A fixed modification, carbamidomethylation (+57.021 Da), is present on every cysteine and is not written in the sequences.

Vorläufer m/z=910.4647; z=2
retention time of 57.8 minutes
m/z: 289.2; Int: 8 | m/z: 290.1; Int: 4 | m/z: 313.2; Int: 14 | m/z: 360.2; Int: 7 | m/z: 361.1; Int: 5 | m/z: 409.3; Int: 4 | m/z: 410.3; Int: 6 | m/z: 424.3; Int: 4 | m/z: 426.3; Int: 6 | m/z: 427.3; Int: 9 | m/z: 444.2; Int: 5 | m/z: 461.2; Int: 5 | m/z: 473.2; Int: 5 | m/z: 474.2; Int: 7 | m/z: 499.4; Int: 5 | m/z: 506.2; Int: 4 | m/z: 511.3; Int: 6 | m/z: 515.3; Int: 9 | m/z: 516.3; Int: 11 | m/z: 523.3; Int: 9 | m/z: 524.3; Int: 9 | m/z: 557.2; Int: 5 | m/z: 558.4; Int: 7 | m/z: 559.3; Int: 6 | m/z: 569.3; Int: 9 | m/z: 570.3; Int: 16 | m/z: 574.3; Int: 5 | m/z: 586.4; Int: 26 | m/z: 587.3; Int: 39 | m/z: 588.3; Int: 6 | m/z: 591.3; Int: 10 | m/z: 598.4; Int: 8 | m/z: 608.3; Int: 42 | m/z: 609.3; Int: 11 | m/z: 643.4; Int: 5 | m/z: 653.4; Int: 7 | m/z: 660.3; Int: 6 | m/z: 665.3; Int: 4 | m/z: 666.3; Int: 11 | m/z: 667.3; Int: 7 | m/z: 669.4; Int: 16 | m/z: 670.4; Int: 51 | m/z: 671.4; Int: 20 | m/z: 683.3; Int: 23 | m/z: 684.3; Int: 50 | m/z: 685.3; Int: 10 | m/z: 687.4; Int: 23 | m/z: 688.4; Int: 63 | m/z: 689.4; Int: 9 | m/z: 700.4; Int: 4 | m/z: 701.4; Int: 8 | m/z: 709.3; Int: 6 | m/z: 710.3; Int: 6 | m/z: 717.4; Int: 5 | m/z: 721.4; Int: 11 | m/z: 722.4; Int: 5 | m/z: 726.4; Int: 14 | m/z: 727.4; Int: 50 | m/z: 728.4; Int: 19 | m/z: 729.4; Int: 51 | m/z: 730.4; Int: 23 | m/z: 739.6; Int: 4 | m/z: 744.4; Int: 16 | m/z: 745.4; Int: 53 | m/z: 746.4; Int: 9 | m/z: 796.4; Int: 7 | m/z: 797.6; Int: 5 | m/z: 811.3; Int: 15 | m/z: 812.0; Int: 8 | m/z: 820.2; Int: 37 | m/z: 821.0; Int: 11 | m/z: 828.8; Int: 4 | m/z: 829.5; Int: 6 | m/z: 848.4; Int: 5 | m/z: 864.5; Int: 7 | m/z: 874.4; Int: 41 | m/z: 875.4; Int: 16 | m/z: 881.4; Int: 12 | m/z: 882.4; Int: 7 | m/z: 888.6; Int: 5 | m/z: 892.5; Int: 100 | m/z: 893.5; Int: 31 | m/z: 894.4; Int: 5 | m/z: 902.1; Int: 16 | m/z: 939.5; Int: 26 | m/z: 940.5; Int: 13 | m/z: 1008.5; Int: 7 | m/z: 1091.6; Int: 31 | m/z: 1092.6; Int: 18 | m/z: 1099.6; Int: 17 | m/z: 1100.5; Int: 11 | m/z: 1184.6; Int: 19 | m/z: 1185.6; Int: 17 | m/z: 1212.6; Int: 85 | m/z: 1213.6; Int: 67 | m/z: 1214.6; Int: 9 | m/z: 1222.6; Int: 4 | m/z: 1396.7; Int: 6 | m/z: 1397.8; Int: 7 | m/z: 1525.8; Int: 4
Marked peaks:
y3+	424.3
b4+	499.4
y4+	511.3
a5+	570.3
y5-NH3+	591.3
b5+	598.4
y5+	608.3
y5+ 13C	609.3
a6+	701.4
y6+	721.4
y6+ 13C	722.4
b6+	729.4
b6+ 13C	730.4
b14++	820.2
y7+	881.4
y7+ 13C	882.4
b8+	939.5
b8+ 13C	940.5
y9+	1091.6
y9+ 13C	1092.6
b9+	1099.6
b9+ 13C	1100.5
a10+	1184.6
b10+	1212.6
b10+ 13C	1213.6
y10+	1222.6
b12+	1396.7
Sequence: VNERVMPICLPSKNY (0.99)
Calculated monoisotopic mass: 1818.9121 Da; Precursor mass error: +1.5 ppm; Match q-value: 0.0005; Measured neutral mass: 1818.915 Da

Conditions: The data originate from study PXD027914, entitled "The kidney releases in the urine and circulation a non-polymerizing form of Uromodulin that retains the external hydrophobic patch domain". The sample was sourced from Homo sapiens. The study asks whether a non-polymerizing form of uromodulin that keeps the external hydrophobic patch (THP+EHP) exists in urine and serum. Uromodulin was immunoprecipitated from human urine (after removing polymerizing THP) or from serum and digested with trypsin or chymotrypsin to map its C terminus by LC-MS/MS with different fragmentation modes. Sample details: method: Orbitrap Fusion Lumos, chymotrypsin digest, CID. The proteins underwent chymotrypsin digestion. The spectra were recorded with CID fragmentation. The fragment scans are low resolution (about ±0.5 m/z).